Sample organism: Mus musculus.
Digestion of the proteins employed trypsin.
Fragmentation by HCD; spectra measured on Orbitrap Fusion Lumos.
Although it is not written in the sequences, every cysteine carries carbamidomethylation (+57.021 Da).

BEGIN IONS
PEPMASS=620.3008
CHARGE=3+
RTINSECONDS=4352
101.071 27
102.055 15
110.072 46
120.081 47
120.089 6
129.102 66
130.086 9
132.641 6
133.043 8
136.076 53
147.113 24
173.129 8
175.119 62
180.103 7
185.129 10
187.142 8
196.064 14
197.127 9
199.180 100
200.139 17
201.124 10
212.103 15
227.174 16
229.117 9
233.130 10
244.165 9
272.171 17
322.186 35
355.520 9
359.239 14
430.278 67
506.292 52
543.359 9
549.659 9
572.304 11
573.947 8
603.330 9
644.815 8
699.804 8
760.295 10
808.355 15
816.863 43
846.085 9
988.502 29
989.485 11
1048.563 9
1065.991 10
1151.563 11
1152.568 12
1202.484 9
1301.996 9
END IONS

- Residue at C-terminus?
  R, arginine.

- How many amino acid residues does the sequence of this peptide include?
  Number of residues: 16.

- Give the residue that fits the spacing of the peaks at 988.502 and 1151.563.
  Delta = 163.061; match: tyrosine (Y) (residue mass 163.063).

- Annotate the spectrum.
    175.119 y1 +R
  359.239 y3 +AI
  430.278 y4 +A
  543.359 y5 +I
  988.502 y9
  1151.563 y10 +Y
  644.815 y11 2+ +H
  816.863 y14 2+ +DND
  227.174 b2 +LI
  1202.484 b10
  808.355 y14-NH3 2+
  199.180 a2
  185.129 int(IA)
  201.124 int(ID-CO)
  229.117 int(ID)
  102.055 Imm-E
  110.072 Imm-H
  136.076 Imm-Y
  1152.568 y10 isotope

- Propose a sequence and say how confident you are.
  1) LIDNDHYDSENIAAIR, 0.99

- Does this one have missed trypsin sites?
  No.

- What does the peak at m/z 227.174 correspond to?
  The ion observed at m/z 227.174 is b2. It represents the first 2 residues (LI), charge 1+.

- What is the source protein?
  Spectrin alpha chain, erythrocytic 1 (Spta1, P08032), residues 540 to 555.

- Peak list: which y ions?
  y1, y3, y4, y5, y9, y10, y11 and y14.